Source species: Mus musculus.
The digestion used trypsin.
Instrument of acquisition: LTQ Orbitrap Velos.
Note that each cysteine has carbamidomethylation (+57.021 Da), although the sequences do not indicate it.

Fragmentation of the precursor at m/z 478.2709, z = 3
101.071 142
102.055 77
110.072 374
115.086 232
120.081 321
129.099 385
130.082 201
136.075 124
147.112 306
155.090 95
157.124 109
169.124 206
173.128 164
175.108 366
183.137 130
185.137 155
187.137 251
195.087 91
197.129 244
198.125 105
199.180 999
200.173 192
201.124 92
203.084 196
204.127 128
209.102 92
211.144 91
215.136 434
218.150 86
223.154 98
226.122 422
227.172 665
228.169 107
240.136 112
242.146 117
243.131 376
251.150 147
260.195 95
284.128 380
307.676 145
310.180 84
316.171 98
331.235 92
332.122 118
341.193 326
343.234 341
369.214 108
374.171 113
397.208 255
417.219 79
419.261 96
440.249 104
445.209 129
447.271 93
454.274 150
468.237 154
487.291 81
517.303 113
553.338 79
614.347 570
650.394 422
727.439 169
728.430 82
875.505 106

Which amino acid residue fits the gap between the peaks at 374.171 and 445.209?
Gap of 71.038 observed, consistent with residue mass 71.037 for alanine (A).

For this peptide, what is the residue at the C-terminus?
K = lysine.

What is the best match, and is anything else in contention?
LEMALPQPVLHGK
Confidence in the match: 99%

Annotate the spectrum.
imm. Q (101.071) | imm. E (102.055) | imm. H (110.072) | y1 (147.112) | a2 (215.136) | b2 (243.131) | y3 (341.193) | b3 (374.171) | b4 (445.209) | int(PVLH) (447.271) | y4 (454.274) | y5 (553.338) | y6 (650.394) | y8 (875.505)

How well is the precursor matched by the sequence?
m/z calculated: 478.2709. Resulting error: 0.0 ppm.

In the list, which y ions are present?
y1, y3, y4, y5, y6 and y8.

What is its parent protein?
Cyclic nucleotide-gated channel beta-1 (Cngb1, E1AZ71), residues 290 to 302.

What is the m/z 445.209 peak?
The ion observed at m/z 445.209 is b4. It represents the first 4 residues (LEMA), charge 1+.